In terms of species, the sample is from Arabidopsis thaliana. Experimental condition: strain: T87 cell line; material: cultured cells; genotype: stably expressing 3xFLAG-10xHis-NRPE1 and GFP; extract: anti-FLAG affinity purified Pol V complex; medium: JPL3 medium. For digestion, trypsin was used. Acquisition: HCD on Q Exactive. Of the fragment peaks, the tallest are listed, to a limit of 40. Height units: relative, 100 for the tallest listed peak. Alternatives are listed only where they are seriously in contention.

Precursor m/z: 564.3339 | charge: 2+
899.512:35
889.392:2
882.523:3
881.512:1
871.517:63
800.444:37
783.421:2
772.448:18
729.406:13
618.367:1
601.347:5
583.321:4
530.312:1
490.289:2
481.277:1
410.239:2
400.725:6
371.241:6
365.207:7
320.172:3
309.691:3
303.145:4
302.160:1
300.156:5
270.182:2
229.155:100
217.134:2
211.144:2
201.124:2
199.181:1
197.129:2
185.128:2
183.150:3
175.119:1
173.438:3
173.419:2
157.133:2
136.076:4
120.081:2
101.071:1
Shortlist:
#1 YRPLAQAVPL	0.99
Modified residues: none
Monoisotopic mass: 1126.6499 Da
Intensity explained: 87%
Bond coverage: 6 of 9
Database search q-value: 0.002
Cleavage: one end was not made by the enzyme
Order taken from the database: Y1-R2, P3-L4, P9-L10
Peaks accounted for: 101.07 -> Q immonium, 136.08 -> Y immonium, 157.13 -> LA-CO internal, 185.13 -> LA internal, 197.13 -> VP internal, 211.14 -> y2-H2O, 229.16 -> y2, 302.16 -> b2-H2O, 303.15 -> b2-NH3, 320.17 -> b2, 365.21 -> b6^2, 400.73 -> b7^2, 410.24 -> PLAQ internal, 481.28 -> PLAQA internal, 530.31 -> b4, 601.35 -> b5, 729.41 -> b6, 772.45 -> a7, 783.42 -> b7-NH3, 800.44 -> b7, 871.52 -> a8, 899.51 -> b8